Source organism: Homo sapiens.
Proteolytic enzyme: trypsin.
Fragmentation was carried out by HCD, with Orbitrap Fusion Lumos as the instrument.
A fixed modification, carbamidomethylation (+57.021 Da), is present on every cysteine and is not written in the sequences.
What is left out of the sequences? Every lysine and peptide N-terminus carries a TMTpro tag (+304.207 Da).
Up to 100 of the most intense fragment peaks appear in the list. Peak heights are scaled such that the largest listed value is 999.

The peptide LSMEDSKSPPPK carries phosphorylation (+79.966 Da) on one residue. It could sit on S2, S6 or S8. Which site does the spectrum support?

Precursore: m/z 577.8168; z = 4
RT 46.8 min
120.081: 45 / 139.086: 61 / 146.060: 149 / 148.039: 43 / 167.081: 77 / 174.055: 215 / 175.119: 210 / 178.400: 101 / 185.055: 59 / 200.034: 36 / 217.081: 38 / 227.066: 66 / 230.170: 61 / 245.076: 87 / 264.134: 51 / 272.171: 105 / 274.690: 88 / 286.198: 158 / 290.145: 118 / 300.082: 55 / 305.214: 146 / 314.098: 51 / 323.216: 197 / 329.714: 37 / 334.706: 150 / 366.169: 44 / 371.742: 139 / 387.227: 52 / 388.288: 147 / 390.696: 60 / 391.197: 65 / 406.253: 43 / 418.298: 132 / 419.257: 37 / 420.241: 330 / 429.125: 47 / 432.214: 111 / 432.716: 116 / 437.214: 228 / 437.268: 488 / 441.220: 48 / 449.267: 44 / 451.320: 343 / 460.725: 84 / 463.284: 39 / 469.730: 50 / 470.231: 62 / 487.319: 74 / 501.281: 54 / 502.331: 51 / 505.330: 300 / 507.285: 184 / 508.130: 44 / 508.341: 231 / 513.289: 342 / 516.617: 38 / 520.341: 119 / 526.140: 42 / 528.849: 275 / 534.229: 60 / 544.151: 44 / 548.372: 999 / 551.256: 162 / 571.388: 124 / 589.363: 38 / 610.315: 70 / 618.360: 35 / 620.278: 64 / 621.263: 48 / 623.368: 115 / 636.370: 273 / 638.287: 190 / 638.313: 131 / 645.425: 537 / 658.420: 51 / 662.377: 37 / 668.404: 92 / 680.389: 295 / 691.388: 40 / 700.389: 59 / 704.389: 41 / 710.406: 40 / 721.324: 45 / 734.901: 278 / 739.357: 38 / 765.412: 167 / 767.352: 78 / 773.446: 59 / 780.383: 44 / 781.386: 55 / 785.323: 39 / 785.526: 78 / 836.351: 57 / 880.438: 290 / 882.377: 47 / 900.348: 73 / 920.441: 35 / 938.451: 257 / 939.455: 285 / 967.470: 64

site: S8 | peptide: LSMEDSKS(ph)PPPK. Checked against b7++ at 700.389 and b6 at 967.470: S8 fits, no fit for S6. Ion(s) b2 at 505.330, b3 at 636.370 and b5 at 880.438: match for S8, no match for S2.

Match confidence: almost certain, 99%
Fragment assignments:
451.320  y1
548.372  y2
274.690  y2++
645.425  y3
323.216  y3++
371.742  y4++
418.298  b1
505.330  b2
636.370  b3
765.412  b4
880.438  b5
967.470  b6
700.389  b7++
406.253  y5-H3PO4++
487.319  b2-H2O
618.360  b3-H2O
691.388  b7-H2O++
734.901  b8-H3PO4++
305.214  intact tag